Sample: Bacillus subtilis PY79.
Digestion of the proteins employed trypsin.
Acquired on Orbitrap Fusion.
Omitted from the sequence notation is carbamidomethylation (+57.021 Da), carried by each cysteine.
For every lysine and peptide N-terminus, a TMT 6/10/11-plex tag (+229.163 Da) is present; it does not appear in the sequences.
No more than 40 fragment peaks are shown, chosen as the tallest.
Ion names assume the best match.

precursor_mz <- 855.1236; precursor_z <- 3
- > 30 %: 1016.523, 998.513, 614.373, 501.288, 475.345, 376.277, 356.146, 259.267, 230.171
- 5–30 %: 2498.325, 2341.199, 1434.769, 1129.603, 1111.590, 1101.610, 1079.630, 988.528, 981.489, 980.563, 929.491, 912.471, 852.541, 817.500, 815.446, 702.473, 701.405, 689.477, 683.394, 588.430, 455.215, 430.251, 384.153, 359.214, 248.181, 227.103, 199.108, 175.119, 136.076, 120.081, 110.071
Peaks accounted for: immonium Y (136.076), int PE-28 (199.108), int PE (227.103), whole tag (230.171), int PEE (356.146), b1 (359.214), y1 (376.277), b2 (430.251), int PEEV (455.215), y2 (475.345), b3 (501.288), y3 (588.430), b4 (614.373), b5-18 (683.394), b5 (701.405), y4 (702.473), b6 (815.446), y5 (817.500), b7-17 (912.471), b7 (929.491), y6 (980.563), a8 (988.528), b8-18 (998.513), b8 (1016.523), y7 (1079.630), a9 (1101.610), b9-18 (1111.590), b9 (1129.603), y10 (1434.769)
Best hit: EAALSNNSIPEEVYDNLVK
Match probability: 99%
Could also be: -
Molecular formula: C107[13C]8H185N25[15N]2O38
Theoretical neutral mass: 2562.3583 Da
Mass error: -3.6 ppm
Explained intensity: 77%
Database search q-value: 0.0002
Protein match: Oligopeptidase PepF (pepF, O31605)
Taxon: Bacillus subtilis